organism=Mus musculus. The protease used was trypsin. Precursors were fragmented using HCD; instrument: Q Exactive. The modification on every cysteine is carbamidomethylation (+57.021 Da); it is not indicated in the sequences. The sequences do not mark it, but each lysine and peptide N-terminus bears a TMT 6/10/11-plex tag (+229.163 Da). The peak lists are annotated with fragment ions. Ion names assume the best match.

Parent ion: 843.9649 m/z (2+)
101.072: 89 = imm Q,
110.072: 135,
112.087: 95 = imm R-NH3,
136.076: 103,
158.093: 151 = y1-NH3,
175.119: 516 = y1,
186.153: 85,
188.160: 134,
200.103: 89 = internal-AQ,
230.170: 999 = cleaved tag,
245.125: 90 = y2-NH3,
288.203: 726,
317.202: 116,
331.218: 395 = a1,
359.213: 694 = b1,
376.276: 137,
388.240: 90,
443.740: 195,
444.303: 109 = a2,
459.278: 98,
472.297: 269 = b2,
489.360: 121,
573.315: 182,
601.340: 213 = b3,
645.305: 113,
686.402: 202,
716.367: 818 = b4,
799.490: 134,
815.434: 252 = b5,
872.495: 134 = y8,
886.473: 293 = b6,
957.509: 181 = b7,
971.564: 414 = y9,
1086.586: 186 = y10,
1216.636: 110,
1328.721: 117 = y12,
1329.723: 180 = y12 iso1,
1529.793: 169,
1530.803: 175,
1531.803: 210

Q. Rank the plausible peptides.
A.
1. ELEDVAAQQLVSR	0.99

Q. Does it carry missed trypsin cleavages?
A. None.

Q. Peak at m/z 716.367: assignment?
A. Ion: b4. m/z: 716.367. Corresponds to the first 4 residues (ELED), charge 1+.